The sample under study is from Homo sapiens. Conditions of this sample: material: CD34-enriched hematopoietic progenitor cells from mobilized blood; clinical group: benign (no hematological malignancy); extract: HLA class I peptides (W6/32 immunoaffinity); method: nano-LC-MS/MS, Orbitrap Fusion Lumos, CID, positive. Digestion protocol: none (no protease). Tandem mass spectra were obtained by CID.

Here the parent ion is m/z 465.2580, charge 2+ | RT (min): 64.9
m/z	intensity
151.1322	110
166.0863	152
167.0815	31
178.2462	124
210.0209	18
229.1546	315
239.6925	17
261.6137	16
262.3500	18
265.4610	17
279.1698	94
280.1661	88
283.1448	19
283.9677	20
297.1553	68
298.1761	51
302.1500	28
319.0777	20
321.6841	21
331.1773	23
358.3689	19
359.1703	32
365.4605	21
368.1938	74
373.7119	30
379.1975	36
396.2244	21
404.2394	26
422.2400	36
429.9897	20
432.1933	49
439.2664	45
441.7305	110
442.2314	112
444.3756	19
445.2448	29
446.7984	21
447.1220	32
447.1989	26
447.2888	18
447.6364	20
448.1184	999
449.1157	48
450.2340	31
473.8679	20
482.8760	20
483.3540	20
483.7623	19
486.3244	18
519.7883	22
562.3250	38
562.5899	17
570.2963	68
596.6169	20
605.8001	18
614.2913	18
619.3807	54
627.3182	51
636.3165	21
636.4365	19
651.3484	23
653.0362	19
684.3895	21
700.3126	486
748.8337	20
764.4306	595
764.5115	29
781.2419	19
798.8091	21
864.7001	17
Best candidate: APAQVPSLF - 80%
Precursor neutral mass: 928.501 Da
Assigned peaks: 166.0863 is y1; 279.1698 is y2; 280.1661 is int PSL-H2O; 297.1553 is int PAQ; 298.1761 is int PSL; 368.1938 is b4; 396.2244 is int PAQV; 445.2448 is y4-H2O; 450.2340 is b5-NH3; 562.3250 is y5; 651.3484 is b7; 764.4306 is b8
Probably co-isolated: GPFGPPM[+15.9949]PL, charge 2, m/z 464.73; its peaks: 229.1546 is y2; 302.1500 is b3; 359.1703 is b4; 570.2963 is y5; 627.3182 is y6; 700.3126 is b7